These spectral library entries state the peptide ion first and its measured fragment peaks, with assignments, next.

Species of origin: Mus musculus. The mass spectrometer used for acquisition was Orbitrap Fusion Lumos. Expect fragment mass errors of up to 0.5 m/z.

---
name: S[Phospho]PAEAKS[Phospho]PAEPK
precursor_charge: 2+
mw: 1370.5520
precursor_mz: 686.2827
masses: [129.16, 130.11, 136.06, 139.06, 147.15, 167.13, 226.16, 238.17, 239.12, 244.20, 245.22, 265.11, 272.15, 298.16, 313.17, 336.05, 355.23, 367.21, 438.23, 465.28, 495.29, 523.36, 524.30, 541.39, 542.28, 554.03, 558.26, 566.31, 570.42, 588.43, 610.39, 628.51, 637.43, 668.41, 677.46, 695.45, 809.58, 932.46, 938.58, 939.55]
heights: [264, 95, 91, 83, 146, 90, 172, 851, 84, 999, 108, 68, 132, 100, 72, 111, 190, 208, 116, 68, 101, 75, 70, 293, 101, 101, 191, 133, 114, 802, 188, 75, 163, 74, 125, 95, 82, 102, 159, 82]
assignment: ["y1-H2O", null, null, null, "y1", "b2-H3PO4", "y2-H2O", "b3-H3PO4", null, "y2", null, "b2", null, null, null, "b3", null, "b4-H3PO4", "b5-H3PO4", "b4", null, "y5-H2O", null, "y5", "y5 M+1", null, null, "b6-H3PO4", null, null, "y6-H3PO4", null, "p-H3PO4^2+", null, "p-H2O^2+", null, "y8-H3PO4", null, "y9-H3PO4", "y9-H3PO4 M+1"]
Estimated confidence: very high, 99%